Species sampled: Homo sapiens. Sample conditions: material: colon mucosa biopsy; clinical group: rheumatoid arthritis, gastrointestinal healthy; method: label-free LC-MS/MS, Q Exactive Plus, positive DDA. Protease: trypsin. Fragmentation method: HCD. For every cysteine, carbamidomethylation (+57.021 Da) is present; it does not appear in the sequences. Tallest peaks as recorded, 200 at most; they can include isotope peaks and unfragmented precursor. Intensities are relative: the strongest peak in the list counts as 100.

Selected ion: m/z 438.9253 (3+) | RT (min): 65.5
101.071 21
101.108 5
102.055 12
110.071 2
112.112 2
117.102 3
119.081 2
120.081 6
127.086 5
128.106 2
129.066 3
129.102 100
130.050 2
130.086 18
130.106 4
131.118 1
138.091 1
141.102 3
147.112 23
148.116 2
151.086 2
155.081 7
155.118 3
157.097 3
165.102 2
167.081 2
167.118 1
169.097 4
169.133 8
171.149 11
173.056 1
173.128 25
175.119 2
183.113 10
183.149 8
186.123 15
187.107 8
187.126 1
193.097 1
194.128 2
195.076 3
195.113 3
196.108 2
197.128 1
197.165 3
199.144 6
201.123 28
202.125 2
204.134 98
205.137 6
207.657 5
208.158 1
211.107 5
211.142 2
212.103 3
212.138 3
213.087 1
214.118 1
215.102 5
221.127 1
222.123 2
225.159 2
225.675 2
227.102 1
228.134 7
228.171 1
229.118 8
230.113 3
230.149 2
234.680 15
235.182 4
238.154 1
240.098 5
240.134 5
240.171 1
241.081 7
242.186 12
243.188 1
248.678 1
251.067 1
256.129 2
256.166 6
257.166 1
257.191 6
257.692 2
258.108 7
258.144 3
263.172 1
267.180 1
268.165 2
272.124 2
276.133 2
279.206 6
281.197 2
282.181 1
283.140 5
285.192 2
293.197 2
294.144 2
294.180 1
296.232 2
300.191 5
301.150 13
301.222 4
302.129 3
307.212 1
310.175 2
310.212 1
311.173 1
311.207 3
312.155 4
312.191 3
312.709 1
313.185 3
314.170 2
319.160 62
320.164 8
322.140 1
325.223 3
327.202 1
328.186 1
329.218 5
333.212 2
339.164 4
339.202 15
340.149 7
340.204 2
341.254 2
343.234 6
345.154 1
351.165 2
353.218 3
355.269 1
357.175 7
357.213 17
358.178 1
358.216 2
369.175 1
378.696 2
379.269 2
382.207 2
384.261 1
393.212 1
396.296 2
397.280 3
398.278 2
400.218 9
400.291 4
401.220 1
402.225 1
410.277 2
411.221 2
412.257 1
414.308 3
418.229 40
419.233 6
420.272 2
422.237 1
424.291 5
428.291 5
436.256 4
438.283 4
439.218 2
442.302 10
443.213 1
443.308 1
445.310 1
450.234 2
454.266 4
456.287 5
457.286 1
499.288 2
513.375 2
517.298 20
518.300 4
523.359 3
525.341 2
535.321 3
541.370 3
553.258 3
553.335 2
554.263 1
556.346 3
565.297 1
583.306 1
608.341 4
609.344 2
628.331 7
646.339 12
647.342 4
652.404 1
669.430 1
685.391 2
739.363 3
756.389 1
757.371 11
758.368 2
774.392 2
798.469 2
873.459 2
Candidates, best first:
1. IKTVVQEVVDGK - secure
Modified residues: none; Molecular formula: C58H103N15O19; Calculated mass: 1313.7555 Da; Matched intensity: 67%; Order taken from the database: I1-K2
Ions assigned:
  129.10 y1-H2O
  204.13 y2
  319.16 y3
  418.23 y4
  201.12 internal TV
  173.13 internal TV-CO
  147.11 y1
  101.07 Imm-Q
  517.30 y5
  130.09 y1-NH3
  186.12 y2-H2O
  301.15 y3-H2O
  646.34 y6
  242.19 b2
  102.06 Imm-E
  757.37 y7-NH3
  171.15 internal VV-CO
  442.30 b4
  183.11 internal TV-H2O
  400.22 y4-H2O
  229.12 internal EV
  187.11 y2-NH3
  320.16 y3 isotope
  228.13 internal VQ
  357.18 internal VQE
  258.11 internal QE
  628.33 y6-H2O
  199.14 internal VV
  205.14 y2 isotope
  343.23 b3
  419.23 y4 isotope
  215.10 internal VD
  424.29 b4-H2O
  211.11 internal EV-H2O
  329.22 internal KTV
  240.10 internal QE-H2O
  300.19 internal TVV
  101.11 Imm-K
  130.11 y1-H2O isotope
  518.30 y5 isotope
  339.16 internal VQE-H2O
  647.34 y6 isotope
  212.14 internal KT-H2O
  541.37 b5
  325.22 b3-H2O
  311.21 internal KTV-H2O
  230.11 internal QE-CO
  414.31 a4
  523.36 b5-H2O
  310.18 internal EVV-H2O
  272.12 internal VDG
  798.47 b7
  758.37 y7-NH3 isotope
  513.38 a5
  202.13 internal TV isotope
  230.15 internal KT
  378.70 y7-H2O++
  774.39 y7
  225.16 b2-NH3
  314.17 internal VVD
  873.46 y8
  499.29 y5-H2O
  148.12 y1 isotope
  282.18 internal TVV-H2O
  187.13 y2-H2O isotope
  243.19 b2 isotope
  327.20 internal VVQ
  756.39 y7-H2O
  652.40 b6-NH3
  443.21 internal EVVD
  669.43 b6
  328.19 internal EVV
  401.22 y4-H2O isotope
  173.06 internal DG
  358.18 internal VQE isotope
  443.31 b4 isotope